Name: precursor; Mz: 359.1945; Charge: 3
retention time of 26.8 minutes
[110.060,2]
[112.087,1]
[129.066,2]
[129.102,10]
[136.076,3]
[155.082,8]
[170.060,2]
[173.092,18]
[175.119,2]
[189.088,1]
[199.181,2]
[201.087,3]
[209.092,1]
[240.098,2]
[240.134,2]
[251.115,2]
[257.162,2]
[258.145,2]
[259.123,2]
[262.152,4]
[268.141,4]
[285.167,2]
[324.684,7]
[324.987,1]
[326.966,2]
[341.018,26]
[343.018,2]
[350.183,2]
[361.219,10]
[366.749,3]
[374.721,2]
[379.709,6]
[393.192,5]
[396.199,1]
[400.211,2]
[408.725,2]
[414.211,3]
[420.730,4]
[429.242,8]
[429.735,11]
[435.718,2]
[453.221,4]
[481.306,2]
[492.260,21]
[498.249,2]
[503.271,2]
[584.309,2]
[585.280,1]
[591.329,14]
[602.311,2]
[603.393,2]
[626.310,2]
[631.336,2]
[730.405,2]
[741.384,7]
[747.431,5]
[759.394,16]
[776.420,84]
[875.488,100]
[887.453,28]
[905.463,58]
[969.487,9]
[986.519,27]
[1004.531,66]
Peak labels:
112.087 Imm-R-NH3
173.092 a2
201.087 b2
257.162 y2-NH3
285.167 int(QR)
361.219 y3
396.199 int(EQR-H2O)
414.211 int(EQR)
429.242 y7-H2O²⁺
429.735 y7-NH3²⁺
492.260 y4
591.329 y5
730.405 y6-NH3
747.431 y6
875.488 y7
986.519 y8-H2O
1004.531 y8
Candidate: AEQRVMSRV (very high, 99%)
Modified residues: none; Theoretical neutral mass: 1074.5604 Da; Matched intensity: 47%; Bond coverage: 6 of 8; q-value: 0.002; Protein: SUN domain-containing protein 2 (SUN2, Q9UH99); Measured neutral mass: 1074.562 Da; Order not shown by the fragments: S7-V9

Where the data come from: The origin of the sample is Homo sapiens. Conditions of this sample: material: primary tumor tissue (large intestine); clinical group: mucinous adenocarcinoma; extract: HLA class I peptides (W6/32 immunoprecipitation). Protease digestion: not performed. What were the spectra measured on? Orbitrap Ascend.